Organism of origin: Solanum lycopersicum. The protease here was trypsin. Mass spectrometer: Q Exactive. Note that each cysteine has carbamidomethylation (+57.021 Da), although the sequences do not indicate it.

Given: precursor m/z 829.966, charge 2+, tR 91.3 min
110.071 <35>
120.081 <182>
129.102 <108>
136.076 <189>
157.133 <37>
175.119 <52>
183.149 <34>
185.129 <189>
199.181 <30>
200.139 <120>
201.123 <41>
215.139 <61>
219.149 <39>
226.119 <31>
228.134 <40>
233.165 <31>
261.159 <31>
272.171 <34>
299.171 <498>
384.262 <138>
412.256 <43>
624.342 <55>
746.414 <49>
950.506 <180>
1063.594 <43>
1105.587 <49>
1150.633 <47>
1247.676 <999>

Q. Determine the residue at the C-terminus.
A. R = arginine.

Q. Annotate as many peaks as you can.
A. 120.08 -> immonium F, 157.13 -> a2, 175.12 -> y1, 185.13 -> b2, 200.14 -> NI-CO internal, 201.12 -> SL internal, 228.13 -> NI internal, 299.17 -> b3, 384.26 -> a4, 412.26 -> b4, 624.34 -> y13++, 746.41 -> y8, 950.51 -> y10, 1063.59 -> y11, 1150.63 -> y12, 1247.68 -> y13

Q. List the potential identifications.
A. LANIPSLGFGALVSSGR (prob. 0.99)

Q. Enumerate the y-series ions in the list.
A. y1, y8, y10, y11, y12 and y13.

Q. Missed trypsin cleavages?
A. Count: 0.

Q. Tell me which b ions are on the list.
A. b2, b3 and b4.

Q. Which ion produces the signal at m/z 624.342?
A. m/z 624.342 is labelled y13++, which refers to the last 13 residues (PSLGFGALVSSGR), charge 2+.